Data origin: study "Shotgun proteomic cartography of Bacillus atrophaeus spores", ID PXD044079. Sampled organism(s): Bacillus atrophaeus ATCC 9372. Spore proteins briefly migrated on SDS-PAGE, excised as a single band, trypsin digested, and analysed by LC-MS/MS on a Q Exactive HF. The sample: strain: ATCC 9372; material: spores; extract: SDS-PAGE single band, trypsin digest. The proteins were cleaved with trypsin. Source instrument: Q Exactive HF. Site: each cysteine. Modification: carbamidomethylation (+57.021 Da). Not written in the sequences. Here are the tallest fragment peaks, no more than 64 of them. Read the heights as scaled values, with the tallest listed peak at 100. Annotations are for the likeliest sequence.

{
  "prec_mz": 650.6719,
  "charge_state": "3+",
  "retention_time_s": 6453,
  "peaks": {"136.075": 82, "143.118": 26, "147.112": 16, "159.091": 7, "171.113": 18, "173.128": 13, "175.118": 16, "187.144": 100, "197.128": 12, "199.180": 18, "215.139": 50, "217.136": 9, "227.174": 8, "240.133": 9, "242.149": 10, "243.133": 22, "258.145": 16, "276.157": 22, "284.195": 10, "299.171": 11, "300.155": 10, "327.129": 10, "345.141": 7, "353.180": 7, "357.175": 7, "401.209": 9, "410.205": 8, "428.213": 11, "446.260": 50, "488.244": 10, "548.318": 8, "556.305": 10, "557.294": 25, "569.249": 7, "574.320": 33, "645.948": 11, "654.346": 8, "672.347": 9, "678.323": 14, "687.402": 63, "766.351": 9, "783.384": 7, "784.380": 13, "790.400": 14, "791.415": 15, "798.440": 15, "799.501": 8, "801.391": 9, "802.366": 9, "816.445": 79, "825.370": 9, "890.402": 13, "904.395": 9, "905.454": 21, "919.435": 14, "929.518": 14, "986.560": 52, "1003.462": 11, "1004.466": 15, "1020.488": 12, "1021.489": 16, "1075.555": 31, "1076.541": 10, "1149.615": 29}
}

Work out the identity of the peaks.
147.112	y1
276.157	y2
446.260	y4
574.320	y5
687.402	y6
816.445	y7
929.518	y8
986.560	y9
1149.615	y10
215.139	b2
672.347	b6
801.391	b7
1021.489	b9
258.145	y2-H2O
556.305	y5-H2O
557.294	y5-NH3
798.440	y7-H2O
197.128	b2-H2O
654.346	b6-H2O
783.384	b7-H2O
784.380	b7-NH3
1003.462	b9-H2O
1004.466	b9-NH3
187.144	a2
143.118	internal GL-CO
171.113	internal GL
199.180	internal IL-CO
227.174	internal IL
242.149	internal LQ
243.133	internal LE
299.171	internal LQG
300.155	internal GLE
327.129	internal ENT-H2O
345.141	internal ENT
357.175	internal LEN
428.213	internal ELQG
136.075	immonium Y

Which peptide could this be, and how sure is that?
TILENTEYGLELQGIEK
Match confidence: 99%

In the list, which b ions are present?
b2, b6, b7 and b9.

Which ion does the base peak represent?
The peak at m/z 187.144 belongs to a2, i.e. the first 2 residues (TI), charge 1+, minus CO.

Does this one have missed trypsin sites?
Zero.

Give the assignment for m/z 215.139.
The ion b2 accounts for m/z 215.139: the first 2 residues (TI), charge 1+.